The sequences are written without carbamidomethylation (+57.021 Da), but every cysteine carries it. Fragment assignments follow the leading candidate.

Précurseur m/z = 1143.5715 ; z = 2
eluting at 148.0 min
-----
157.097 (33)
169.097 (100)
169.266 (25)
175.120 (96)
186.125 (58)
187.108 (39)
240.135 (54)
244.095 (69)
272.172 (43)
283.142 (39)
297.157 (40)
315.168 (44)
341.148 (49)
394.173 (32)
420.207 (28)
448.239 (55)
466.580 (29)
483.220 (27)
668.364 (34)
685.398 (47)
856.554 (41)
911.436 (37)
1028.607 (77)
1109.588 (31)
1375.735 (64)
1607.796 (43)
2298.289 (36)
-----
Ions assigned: [(448.239, "y4"), (1375.735, "y14"), (169.097, "b2"), (240.135, "b3"), (297.157, "b4"), (483.220, "b6"), (911.436, "b11"), (244.095, "internal GGE"), (315.168, "internal EGK")]
Peptide candidates:
- PAAGGEGGEGKPAAGGFSNLLDSVK	high, 90%
Chemical formula: C98H156N28O35 | Mass error: -0.1 ppm | Cleavages seen: 6 of 24 | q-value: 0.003 | From protein: Uncharacterized protein (CHLRE_03g161550v5, A8IFZ1) | Measured neutral mass: 2285.128 Da | Termini: one end was not made by the enzyme | Order not fixed by the main ion series: P1-A2, G5-E6, G7-K11, P12-L21, D22-K25

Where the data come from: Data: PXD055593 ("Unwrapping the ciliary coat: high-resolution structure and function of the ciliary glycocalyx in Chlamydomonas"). The sample was taken from Chlamydomonas reinhardtii. The sample: strain: M32; genotype: wild type; material: isolated cilia. Cleaved with trypsin. Fragmentation: HCD; instrument: Q Exactive HF.